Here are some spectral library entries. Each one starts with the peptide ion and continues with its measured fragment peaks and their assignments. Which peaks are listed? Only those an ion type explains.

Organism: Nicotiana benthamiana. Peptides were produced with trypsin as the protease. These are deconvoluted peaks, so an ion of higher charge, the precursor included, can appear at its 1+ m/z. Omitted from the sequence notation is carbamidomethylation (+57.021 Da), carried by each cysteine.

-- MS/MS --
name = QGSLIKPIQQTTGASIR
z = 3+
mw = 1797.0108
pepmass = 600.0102
101.071 807 "a(1)"
175.119 388 "y(1)"
339.202 371 "int PIQ"
368.193 143 "b(4)-H2O"
369.175 342 "b(4)-NH3"
481.279 248 "b(5)-H2O"
482.263 314 "b(5)-NH3"
503.293 822 "y(5)"
604.343 909 "y(6)"
609.373 144 "b(6)-H2O"
705.387 999 "y(7)"
820.494 234 "b(8)-NH3"
833.448 707 "y(8)"
943.488 217 "y(9)-H2O"
948.558 143 "b(9)-NH3"
961.507 387 "y(9)"
1171.641 984 "y(11)"
1282.716 207 "y(12)-NH3"
1299.737 580 "y(12)"
Reliability: high, 99%

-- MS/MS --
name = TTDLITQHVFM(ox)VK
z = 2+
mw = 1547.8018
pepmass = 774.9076
101.071 91 "Imm-Q"
110.071 73 "Imm-H"
120.081 256 "Imm-F"
129.102 495 "y(1)-H2O"
130.086 227 "y(1)-NH3"
147.113 348 "y(1)"
175.108 128 "a(2)"
185.092 134 "b(2)-H2O"
187.144 87 "int IT-CO"
199.180 72 "int LI-CO"
201.123 177 "int DL-CO"
203.103 166 "b(2)"
215.139 107 "int IT"
227.176 87 "int LI"
229.118 73 "int DL"
246.181 151 "y(2)"
300.118 169 "b(3)-H2O"
318.130 684 "b(3)"
393.217 90 "y(3)"
403.219 210 "a(4)"
413.204 74 "b(4)-H2O"
431.214 524 "b(4)"
476.286 81 "y(4)-CH4SO"
523.261 141 "y(4)-NH3"
540.285 180 "y(4)"
544.297 99 "b(5)"
639.352 76 "y(5)"
712.411 94 "y(6)-CH4SO"
887.448 80 "y(7)-NH3"
904.470 131 "y(7)"
910.459 85 "b(8)"
941.520 450 "y(8)-CH4SO"
1005.518 999 "y(8)"
1009.529 100 "b(9)"
1054.606 167 "y(9)-CH4SO"
1118.604 375 "y(9)"
1231.685 223 "y(10)"
1303.634 84 "b(11)"
1346.714 331 "y(11)"
1447.762 99 "y(12)"
Reliability: high, 99%

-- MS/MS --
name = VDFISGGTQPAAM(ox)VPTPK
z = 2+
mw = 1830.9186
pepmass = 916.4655
120.081 496 "Imm-F"
129.102 49 "y(1)-H2O"
147.113 42 "y(1)"
201.123 68 "int IS"
215.103 97 "b(2)"
226.119 54 "int QP"
233.165 106 "int FI-CO"
244.166 150 "y(2)"
261.160 31 "int FI"
263.103 49 "int DF"
348.192 28 "int FIS"
362.171 667 "b(3)"
376.187 26 "int DFI"
387.170 36 "int PAAM(ox)"
424.255 69 "y(4)-H2O"
442.267 272 "y(4)"
445.211 25 "int M(ox)VPT"
447.261 68 "a(4)"
475.257 55 "b(4)"
486.239 46 "int PAAM(ox)V"
541.335 86 "y(5)"
544.275 45 "b(5)-H2O"
562.287 40 "b(5)"
676.327 29 "b(7)"
688.371 36 "y(6)"
695.413 52 "y(7)-CH4SO"
759.367 27 "b(8)-H2O"
759.408 44 "y(7)"
863.498 258 "y(9)-CH4SO"
887.431 47 "b(9)-H2O"
905.443 28 "b(9)"
927.496 999 "y(9)"
1038.530 87 "y(10)-NH3"
1055.558 139 "y(10)"
1149.626 40 "y(12)-CH4SO"
1156.603 124 "y(11)"
1213.626 175 "y(12)"
1270.645 346 "y(13)"
1293.683 177 "y(14)-CH4SO"
1339.673 60 "y(14)-H2O"
1357.677 644 "y(14)"
Reliability: high, 99%

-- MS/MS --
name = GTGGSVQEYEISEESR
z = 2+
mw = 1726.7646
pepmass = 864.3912
131.081 27 "a(2)"
159.076 44 "b(2)"
175.119 62 "y(1)"
187.108 26 "int SV"
198.088 41 "b(3)-H2O"
202.082 32 "int GGS"
228.134 39 "int VQ"
258.109 39 "int QE"
262.151 147 "y(2)"
273.119 49 "b(4)"
301.151 25 "int GGSV"
342.141 112 "b(5)-H2O"
360.151 66 "b(5)"
391.194 115 "y(3)"
431.224 79 "a(6)"
441.209 211 "b(6)-H2O"
459.221 32 "b(6)"
520.237 86 "y(4)"
569.269 44 "b(7)-H2O"
587.279 25 "b(7)"
607.268 537 "y(5)"
626.280 54 "y(10)-H2O^2+"
626.773 26 "y(10)-NH3^2+"
698.312 37 "b(8)-H2O"
716.320 34 "b(8)"
720.353 311 "y(6)"
849.394 395 "y(7)"
1012.457 696 "y(8)"
1123.490 56 "y(9)-H2O"
1141.500 723 "y(9)"
1251.551 70 "y(10)-H2O"
1252.531 167 "y(10)-NH3"
1269.558 999 "y(10)"
1368.626 272 "y(11)"
1455.658 82 "y(12)"
1512.674 27 "y(13)"
1569.700 54 "y(14)"
Reliability: high, 99%